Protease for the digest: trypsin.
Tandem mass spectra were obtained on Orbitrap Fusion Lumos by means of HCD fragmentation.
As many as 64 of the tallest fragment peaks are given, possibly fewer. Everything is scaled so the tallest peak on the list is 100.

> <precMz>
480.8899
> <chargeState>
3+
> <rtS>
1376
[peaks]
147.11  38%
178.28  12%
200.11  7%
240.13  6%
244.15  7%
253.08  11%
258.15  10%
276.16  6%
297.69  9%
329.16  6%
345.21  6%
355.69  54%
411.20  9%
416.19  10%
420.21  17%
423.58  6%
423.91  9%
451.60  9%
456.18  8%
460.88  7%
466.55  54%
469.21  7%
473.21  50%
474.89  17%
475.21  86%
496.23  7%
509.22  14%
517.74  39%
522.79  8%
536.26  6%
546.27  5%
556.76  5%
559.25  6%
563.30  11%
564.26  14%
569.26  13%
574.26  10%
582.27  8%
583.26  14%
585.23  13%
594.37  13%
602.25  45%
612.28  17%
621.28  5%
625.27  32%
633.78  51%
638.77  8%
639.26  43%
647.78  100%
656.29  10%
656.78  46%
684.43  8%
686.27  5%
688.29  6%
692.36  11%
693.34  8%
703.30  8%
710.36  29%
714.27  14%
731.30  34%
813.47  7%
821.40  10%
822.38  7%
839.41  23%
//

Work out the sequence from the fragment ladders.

The 3+ precursor at m/z 480.8899 corresponds to a neutral mass of 1439.648 Da.

y series (read from the C-terminus; start 19.018, water plus a proton):
y1 147.11: +128.09 = K
y2 276.16: +129.05 = E
y4 563.30: +287.14 = perhaps M + R, or T + W (order unknown)
y5 710.36: +147.06 = F
y6 839.41: +129.05 = E
Last y ion to MH+: 601.25 = a gap of unknown composition

b ladder, read from the N-terminal end, beginning with a proton (1.007):
b? 200.11: +199.10 = perhaps A + Q (order unknown)
b? 329.16: +129.05 = E
b? 416.19: +87.03 = S
b? 473.21: +57.02 = G
b? 602.25: +129.04 = E
b? 731.30: +129.05 = E

Result: [gap 199.10]ESGEEF[gap 287.14]EK, incomplete where a mass is shown.

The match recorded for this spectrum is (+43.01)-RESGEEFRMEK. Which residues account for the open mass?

Gap 199.10 -> (+43.01)-R (199.107)
Gap 287.14 -> RM (287.142)
The peptide's calculated mass is 1439.646 Da.

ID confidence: fairly high
Assigned peaks:
  147.11 y1
  276.16 y2
  563.30 y4
  710.36 y5
  355.69 y5^2
  839.41 y6
  420.21 y6^2
  556.76 y9^2
  621.28 y10^2
  200.11 b1
  329.16 b2
  416.19 b3
  473.21 b4
  602.25 b5
  731.30 b6
  517.74 b8^2
  583.26 b9^2
  647.78 b10^2
  258.15 y2-H2O
  546.27 y4-NH3
  692.36 y5-H2O
  693.34 y5-NH3
  821.40 y6-H2O
  822.38 y6-NH3
  411.20 y6-H2O^2
  612.28 y10-H2O^2
  456.18 b4-NH3
  585.23 b5-NH3
  714.27 b6-NH3
  509.22 b8-NH3^2
  574.26 b9-H2O^2
  638.77 b10-H2O^2
  639.26 b10-NH3^2
  703.30 a6
  474.89 prec-H2O^3
  475.21 prec-NH3^3
  564.26 int EFRM